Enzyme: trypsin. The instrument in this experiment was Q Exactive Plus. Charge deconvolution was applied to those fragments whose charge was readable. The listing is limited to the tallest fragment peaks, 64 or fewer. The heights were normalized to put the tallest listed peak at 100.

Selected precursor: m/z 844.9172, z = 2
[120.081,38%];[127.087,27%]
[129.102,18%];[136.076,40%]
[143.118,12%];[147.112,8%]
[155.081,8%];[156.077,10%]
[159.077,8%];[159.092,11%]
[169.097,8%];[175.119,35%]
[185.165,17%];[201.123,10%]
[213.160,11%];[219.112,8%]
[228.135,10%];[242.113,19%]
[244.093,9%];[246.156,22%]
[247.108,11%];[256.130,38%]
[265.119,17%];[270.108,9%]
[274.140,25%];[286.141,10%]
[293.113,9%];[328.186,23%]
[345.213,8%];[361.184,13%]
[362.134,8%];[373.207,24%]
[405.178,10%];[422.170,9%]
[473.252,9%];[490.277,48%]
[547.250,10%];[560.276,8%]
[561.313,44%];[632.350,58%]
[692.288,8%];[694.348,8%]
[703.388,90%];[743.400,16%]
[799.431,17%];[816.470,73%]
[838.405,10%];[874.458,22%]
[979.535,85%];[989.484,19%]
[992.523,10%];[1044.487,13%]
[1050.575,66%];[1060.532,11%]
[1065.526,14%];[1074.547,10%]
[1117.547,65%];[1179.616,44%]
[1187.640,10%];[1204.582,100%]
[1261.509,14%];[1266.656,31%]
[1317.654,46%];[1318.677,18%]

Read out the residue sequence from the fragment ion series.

Converting the precursor at m/z 844.9172 (2+) to neutral mass gives 1687.820 Da.

In the y series, reading runs from the C-terminus and begins at water plus a proton (19.018):
y1 175.119: +156.101 = R
y2 246.156: +71.037 = A
y4 490.277: +244.121 = possibly F + P, or L/I + M (order not shown)
y5 561.313: +71.036 = A
y6 632.350: +71.037 = A
y7 703.388: +71.038 = A
y8 816.470: +113.082 = L/I
y9 979.535: +163.065 = Y
y10 1050.575: +71.040 = A
y11 1179.616: +129.041 = E
y12 1266.656: +87.040 = S
Beyond the last y ion, up to the whole peptide (MH+): 422.17 = a stretch that the mass alone does not identify

Partial sequence: [gap 422.17]SEAYLAAA[gap 244.121]AR. I and L are not distinguished.

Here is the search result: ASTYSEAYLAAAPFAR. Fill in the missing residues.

The gap of 422.17 is ASTY, calculated 422.180.
The gap of 244.121 is PF, calculated 244.121.
Peptide mass: 1687.821 Da (calculated).

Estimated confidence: secure, 99%
Identified fragments:
- y1 +R, 175.119
- y2 +A, 246.156
- y4 +PF, 490.277
- y5 +A, 561.313
- y6 +A, 632.350
- y7 +A, 703.388
- y8 +L, 816.470
- y9 +Y, 979.535
- y10 +A, 1050.575
- y11 +E, 1179.616
- y12 +S, 1266.656
- b2 +AS, 159.077
- y4-NH3, 473.252
- b3-H2O, 242.113
- b4-H2O, 405.178
- b7-H2O, 692.288
- internal AP, 169.097
- internal FA, 219.112
- internal TY-H2O, 247.108
- internal TY, 265.119
- immonium F, 120.081
- immonium Y, 136.076